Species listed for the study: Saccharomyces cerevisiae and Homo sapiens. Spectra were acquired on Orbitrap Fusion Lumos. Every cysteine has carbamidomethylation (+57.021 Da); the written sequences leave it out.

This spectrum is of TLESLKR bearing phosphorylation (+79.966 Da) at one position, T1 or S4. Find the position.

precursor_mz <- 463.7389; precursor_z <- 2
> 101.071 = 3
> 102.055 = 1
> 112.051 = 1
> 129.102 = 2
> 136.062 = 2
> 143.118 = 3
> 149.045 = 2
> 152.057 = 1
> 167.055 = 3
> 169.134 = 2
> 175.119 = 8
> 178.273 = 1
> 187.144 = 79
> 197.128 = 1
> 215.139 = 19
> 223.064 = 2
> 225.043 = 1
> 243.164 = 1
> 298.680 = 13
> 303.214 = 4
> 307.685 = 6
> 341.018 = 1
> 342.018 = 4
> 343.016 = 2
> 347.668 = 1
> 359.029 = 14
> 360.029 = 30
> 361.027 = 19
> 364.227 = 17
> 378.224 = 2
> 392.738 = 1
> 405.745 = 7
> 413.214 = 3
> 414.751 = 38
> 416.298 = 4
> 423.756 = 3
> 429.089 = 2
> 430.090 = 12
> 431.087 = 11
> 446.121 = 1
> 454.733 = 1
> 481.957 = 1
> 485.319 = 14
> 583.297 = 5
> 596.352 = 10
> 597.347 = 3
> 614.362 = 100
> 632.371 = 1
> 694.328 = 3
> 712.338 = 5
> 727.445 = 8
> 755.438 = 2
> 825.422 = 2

Evidence: b2 at 215.139, y4 at 583.297 and y5 at 712.338. Fits S4. Does not fit T1. The modification lies on S4, hence TLES[+79.9663]LKR.

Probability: 99%
Ion assignments: imm(E) at 102.06 | y1 at 175.12 | a2 at 187.14 | b2-H2O at 197.13 | b2 at 215.14 | y4-H3PO4++ at 243.16 | y2 at 303.21 | y5-H3PO4++ at 307.69 | y5-H2O++ at 347.67 | y6-H3PO4++ at 364.23 | y6++ at 413.21 | precursor-H3PO4++ at 414.75 | y3 at 416.30 | precursor-H2O++ at 454.73 | y4-H3PO4 at 485.32 | y4 at 583.30 | y5-H3PO4 at 614.36 | y5-H2O at 694.33 | y5 at 712.34 | y6-H3PO4 at 727.45 | y6 at 825.42